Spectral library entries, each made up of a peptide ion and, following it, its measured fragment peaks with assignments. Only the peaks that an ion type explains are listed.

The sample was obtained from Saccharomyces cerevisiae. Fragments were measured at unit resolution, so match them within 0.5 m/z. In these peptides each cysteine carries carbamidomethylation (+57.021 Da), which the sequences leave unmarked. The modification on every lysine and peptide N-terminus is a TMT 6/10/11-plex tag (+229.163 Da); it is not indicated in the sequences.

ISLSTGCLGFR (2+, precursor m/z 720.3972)
315.24 [20.4] (a1)
343.17 [17.5] (b1)
402.23 [5.2] (a2)
430.24 [15.5] (b2)
475.14 [5.8] (y4-NH3)
543.42 [14.8] (b3)
630.11 [9.0] (b4)
652.35 [7.0] (y5)
709.23 [11.2] (y6)
711.11 [92.9] (p-H2O^2)
897.36 [23.8] (y8)
948.49 [20.8] (b7)
1010.29 [12.3] (y9)
1011.44 [6.1] (y9 iso1)
1061.35 [12.7] (b8)
1062.27 [7.5] (b8 iso1)
1097.37 [100.0] (y10)
1098.48 [30.4] (y10 iso1)
1118.39 [14.3] (b9)
1119.38 [5.9] (b9 iso1)
Confidence in the match: 99%